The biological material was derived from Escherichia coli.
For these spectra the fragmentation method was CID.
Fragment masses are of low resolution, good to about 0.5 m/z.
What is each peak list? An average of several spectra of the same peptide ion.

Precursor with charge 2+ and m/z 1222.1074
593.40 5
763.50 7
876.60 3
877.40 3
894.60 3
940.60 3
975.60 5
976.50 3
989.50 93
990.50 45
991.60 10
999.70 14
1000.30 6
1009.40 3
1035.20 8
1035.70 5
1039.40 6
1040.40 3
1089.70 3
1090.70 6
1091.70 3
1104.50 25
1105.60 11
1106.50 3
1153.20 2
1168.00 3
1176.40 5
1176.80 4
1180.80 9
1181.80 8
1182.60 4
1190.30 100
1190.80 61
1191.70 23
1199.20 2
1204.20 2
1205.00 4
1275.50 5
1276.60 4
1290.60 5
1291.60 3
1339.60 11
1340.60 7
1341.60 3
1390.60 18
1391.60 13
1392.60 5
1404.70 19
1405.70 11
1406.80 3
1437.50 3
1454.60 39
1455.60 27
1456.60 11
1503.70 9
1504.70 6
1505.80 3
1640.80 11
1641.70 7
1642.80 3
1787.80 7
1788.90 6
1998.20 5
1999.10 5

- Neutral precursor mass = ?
  2442.200 Da; that is (m/z − 1.00728) times 2.

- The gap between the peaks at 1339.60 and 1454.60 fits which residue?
  The gap equals 115.00 and corresponds to aspartate (D), which has a residue mass of 115.03.

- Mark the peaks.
  593.40: y5 | 763.50: y7 | 894.60: y16^2 | 989.50: y9 | 990.50: y9 13C | 999.70: y18^2 | 1035.20: y19^2 or b19^2 | 1039.40: b9 | 1040.40: b9 13C | 1104.50: y10 | 1105.60: y10 13C | 1290.60: y12 | 1291.60: y12 13C | 1339.60: b12 | 1340.60: b12 13C | 1404.70: y13 | 1405.70: y13 13C | 1454.60: b13 | 1455.60: b13 13C | 1503.70: y14 | 1504.70: y14 13C | 1640.80: y15 | 1641.70: y15 13C | 1787.80: y16 | 1788.90: y16 13C

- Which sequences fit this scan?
  - M[+15.9949]VQAPIFHVNADDPEAVAFVTR	very strong

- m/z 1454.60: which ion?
  Identity of m/z 1454.60: b13 - the first 13 residues (MVQAPIFHVNADD), charge 1+.

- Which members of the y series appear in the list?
  y5, y7, y9, y10, y12, y13, y14, y15, y16 and y18.

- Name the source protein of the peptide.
  2-oxoglutarate dehydrogenase E1 component (sucA, P0AFG3), residues 414 to 435.